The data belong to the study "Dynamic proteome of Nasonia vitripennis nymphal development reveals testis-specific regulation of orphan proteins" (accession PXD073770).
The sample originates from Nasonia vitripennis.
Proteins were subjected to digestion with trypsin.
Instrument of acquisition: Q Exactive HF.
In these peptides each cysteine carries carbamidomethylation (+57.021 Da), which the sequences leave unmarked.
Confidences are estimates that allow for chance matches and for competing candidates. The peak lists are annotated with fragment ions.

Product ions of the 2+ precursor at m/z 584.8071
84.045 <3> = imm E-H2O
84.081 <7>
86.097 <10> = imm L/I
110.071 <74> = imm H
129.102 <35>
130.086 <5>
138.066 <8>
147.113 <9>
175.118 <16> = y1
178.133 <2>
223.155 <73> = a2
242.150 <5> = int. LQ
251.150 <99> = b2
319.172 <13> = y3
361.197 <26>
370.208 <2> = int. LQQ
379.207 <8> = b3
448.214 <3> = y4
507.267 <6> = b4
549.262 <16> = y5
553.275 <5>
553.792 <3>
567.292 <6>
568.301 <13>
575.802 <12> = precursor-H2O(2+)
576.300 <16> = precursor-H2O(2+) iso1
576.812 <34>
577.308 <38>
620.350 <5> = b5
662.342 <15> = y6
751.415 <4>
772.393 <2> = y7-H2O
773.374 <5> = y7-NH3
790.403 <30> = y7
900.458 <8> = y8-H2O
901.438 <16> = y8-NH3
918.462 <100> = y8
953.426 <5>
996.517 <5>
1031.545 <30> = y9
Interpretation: HLQQLTESGR
How sure: very high, 99%
Other candidates: n/a
Molecular formula: C48H81N17O17 | Monoisotopic mass: 1167.5996 Da | Mass error: +0.0 ppm | Share of listed intensity explained: 73% | Bonds covered: 8 of 9 | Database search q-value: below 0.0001 | Neutral mass: 1167.600 Da | Order not fixed by the main ion series: S8-G9